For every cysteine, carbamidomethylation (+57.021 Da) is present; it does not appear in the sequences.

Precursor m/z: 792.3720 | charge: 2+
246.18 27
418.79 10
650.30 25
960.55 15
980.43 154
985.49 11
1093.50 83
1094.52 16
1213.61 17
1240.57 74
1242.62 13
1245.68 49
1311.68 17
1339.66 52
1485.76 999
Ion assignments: 980.43: b8-H3PO4, 1093.50: b9-H3PO4, 1240.57: b10-H3PO4, 1339.66: b11-H3PO4, 1245.68: y10, 246.18: y2, 960.55: y8
Putative peptide: [+42.0106]-S[+79.9663]EERPEVELFVK, probability 99%
Modified residues: acetylation on the N-terminus and phosphorylation on S1 | Formula: C67H107N16O26P | Calculated mass: 1582.7280 Da | Mass error: +0.9 ppm | Bonds covered: 3 of 11 | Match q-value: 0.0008 | Precursor neutral mass: 1582.729 Da | Order not shown by the fragments: S1-E2, E3-R4, P5-F10, V11-K12

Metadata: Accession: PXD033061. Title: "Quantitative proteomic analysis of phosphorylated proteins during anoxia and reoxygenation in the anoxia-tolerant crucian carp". The sample was prepared from Carassius carassius. The sample: material: brain; extract: phosphopeptides (TiO2 enrichment). Cleavage enzyme: trypsin. MS used: Q Exactive.